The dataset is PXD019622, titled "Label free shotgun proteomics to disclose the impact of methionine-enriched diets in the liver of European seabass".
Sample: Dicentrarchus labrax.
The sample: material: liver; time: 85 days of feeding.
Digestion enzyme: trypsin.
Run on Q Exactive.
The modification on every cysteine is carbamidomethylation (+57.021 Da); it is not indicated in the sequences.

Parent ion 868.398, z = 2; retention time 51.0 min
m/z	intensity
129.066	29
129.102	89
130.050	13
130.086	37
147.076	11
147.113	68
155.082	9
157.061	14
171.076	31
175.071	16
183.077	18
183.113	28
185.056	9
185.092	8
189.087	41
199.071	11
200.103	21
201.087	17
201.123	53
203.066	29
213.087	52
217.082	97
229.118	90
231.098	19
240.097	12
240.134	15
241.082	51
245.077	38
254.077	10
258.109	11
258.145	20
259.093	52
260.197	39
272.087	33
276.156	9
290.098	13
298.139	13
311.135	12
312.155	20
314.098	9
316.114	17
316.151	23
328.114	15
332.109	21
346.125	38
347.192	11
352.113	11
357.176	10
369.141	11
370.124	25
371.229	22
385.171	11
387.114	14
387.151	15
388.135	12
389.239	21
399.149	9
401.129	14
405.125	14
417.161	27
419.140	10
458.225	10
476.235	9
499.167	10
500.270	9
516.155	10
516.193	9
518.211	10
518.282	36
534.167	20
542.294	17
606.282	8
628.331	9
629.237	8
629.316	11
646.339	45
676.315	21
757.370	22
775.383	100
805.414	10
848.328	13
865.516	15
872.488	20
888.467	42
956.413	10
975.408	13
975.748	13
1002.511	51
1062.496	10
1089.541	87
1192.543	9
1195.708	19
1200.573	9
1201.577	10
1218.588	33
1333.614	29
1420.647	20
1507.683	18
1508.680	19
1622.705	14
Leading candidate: IDSSDESNIEQEEIK
Confidence: 99%
Formula: C70H114N18O33
Calculated monoisotopic mass: 1734.7796 Da
Share of listed intensity explained: 69%
Assigned peaks:
  129.102 y1-H2O
  130.086 y1-NH3
  147.076 int(SS-CO)
  147.113 y1
  157.061 int(SS-H2O)
  175.071 int(SS)
  185.056 int(DS-H2O)
  189.087 int(ES-CO)
  199.071 int(ES-H2O)
  201.123 a2
  203.066 int(DS)
  217.082 int(ES)
  229.118 b2
  231.098 int(EE-CO)
  240.097 int(EQ-H2O)
  241.082 int(EE-H2O)
  245.077 int(DE)
  258.109 int(EQ)
  259.093 int(EE)
  260.197 y2
  272.087 int(DSS-H2O)
  290.098 int(DSS)
  298.139 b3-H2O
  314.098 int(SDE-H2O)
  316.151 b3
  332.109 int(SDE)
  357.176 int(NIE)
  369.141 int(EQE-H2O)
  371.229 y3-H2O
  385.171 b4-H2O
  387.151 int(EQE)
  389.239 y3
  405.125 int(DSSD)
  419.140 int(SSDE)
  500.270 y4-H2O
  516.193 int(EQEE)
  518.211 b5
  518.282 y4
  628.331 y5-H2O
  629.237 b6-H2O
  629.316 y5-NH3
  646.339 y5
  757.370 y6-H2O
  775.383 y6
  848.328 b8
  888.467 y7
  1002.511 y8
  1089.541 y9
  1200.573 y10-H2O
  1201.577 y10-H2O isotope
  1218.588 y10
  1333.614 y11
  1420.647 y12
  1507.683 y13
  1508.680 y13 isotope
  1622.705 y14